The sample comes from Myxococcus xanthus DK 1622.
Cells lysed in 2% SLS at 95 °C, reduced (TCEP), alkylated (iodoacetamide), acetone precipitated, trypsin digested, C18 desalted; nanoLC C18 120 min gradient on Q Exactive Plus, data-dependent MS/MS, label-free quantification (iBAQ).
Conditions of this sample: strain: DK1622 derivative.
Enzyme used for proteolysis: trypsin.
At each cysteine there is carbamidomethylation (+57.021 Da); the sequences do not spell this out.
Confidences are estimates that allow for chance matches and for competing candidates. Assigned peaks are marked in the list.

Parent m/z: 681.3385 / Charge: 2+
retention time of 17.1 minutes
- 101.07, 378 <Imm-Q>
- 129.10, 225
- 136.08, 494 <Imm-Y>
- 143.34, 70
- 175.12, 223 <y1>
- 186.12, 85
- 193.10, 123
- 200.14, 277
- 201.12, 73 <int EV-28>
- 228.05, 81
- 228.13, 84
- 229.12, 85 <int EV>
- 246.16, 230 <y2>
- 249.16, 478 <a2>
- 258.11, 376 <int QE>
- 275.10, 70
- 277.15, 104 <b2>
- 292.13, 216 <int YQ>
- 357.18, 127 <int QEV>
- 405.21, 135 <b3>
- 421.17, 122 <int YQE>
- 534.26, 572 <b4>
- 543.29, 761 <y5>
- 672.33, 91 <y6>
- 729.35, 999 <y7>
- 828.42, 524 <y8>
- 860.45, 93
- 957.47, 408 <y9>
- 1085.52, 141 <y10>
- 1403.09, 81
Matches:
- IYQEVGEPAEAR, high, 99%
Mass error: +0.1 ppm
Organism: Myxococcus xanthus